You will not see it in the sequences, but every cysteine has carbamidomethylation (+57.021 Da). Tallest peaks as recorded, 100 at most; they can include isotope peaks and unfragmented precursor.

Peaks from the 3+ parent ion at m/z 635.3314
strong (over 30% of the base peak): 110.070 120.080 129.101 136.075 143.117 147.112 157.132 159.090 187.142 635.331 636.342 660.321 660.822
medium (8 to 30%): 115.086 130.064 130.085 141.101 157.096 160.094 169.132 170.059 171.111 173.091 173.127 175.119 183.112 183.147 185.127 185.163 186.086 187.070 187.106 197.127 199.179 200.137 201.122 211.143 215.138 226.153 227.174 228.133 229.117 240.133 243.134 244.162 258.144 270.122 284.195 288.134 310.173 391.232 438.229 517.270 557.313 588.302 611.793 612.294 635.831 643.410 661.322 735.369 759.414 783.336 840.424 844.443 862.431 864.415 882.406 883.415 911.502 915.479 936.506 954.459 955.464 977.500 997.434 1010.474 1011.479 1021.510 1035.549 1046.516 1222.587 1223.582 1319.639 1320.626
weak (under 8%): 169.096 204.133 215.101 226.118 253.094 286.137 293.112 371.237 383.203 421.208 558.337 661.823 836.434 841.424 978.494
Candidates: {"ALWTLPPKDVTEDQYK": "secure, 99%"}
PTMs: none
Molecular formula: C88H134N20O27
Monoisotopic mass: 1902.9727 Da
Share of listed intensity explained: 42%
Backbone bonds with an ion: 9 of 15
Neutral mass: 1902.972 Da
Order not shown by the fragments: A1-L2, W3-L5, P7-K8, T11-D13
Ion assignments:
129.101 y1-18
130.085 y1-17
136.075 Imm-Y
147.112 y1
157.132 a2
159.090 Imm-W
160.094 Imm-W+i
185.127 b2
310.173 y2
421.208 y3-17
438.229 y3
611.793 y10(2+)
612.294 y10(2+)+i
660.321 y11(2+)
660.822 y11(2+)+i
661.322 y11(2+)+2i
661.823 y11(2+)+3i
783.336 y6
864.415 y7-18
882.406 y7
883.415 y7+i
997.434 y8
1222.587 y10
1223.582 y10+i
1319.639 y11

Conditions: Recorded for this sample: organism: human gut metagenome; material: feces (ex vivo cultured gut microbiota). enzyme=trypsin. These are HCD spectra acquired on Orbitrap Exploris 480.